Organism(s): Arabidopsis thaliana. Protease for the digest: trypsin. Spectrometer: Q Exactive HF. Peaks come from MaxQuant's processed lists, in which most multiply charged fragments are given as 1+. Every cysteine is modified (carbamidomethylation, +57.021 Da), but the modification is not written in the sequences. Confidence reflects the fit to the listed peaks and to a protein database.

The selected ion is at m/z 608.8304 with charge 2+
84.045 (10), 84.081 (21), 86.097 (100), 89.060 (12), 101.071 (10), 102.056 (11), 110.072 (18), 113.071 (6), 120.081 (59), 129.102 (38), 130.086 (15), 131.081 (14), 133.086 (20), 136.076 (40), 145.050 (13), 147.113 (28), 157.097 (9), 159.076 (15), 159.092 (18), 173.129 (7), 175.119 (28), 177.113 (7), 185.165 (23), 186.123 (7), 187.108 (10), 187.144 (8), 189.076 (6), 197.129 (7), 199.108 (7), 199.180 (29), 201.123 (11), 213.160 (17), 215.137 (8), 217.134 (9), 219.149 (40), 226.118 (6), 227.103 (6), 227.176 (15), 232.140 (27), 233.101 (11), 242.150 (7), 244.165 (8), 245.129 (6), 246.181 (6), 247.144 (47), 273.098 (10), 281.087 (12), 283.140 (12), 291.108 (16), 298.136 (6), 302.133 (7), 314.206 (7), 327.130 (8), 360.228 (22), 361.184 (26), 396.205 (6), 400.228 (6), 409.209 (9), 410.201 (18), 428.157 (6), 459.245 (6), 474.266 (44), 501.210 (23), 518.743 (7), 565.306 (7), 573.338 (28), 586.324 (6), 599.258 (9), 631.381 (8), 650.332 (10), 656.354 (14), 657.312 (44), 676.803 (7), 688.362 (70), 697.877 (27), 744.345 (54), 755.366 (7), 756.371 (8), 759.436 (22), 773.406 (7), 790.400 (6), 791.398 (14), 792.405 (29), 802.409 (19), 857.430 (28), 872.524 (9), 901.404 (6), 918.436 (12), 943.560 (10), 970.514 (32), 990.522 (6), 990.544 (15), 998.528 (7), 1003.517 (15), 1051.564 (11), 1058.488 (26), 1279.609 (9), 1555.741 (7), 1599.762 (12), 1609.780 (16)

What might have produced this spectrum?
1) FVLLSPCPQR (confident)

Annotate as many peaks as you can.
{"y1": 175.119, "y3": 400.228, "y5": 657.312, "y6": 744.345, "y7": 857.430, "y8": 970.514, "b2": 247.144, "b3": 360.228, "y9-H2O": 1051.564, "a2": 219.149, "LLS internal": 314.206, "Q-NH3 immonium": 84.045, "L/I immonium": 86.097, "Q immonium": 101.071, "F immonium": 120.081}

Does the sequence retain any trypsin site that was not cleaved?
Missed sites: 0.

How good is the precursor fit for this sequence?
The error is +2.3 ppm, given a calculated m/z of 608.8290.

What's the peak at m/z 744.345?
m/z 744.345 represents y6, namely the last 6 residues (SPCPQR), charge 1+.

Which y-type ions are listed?
y1, y3, y5, y6, y7 and y8.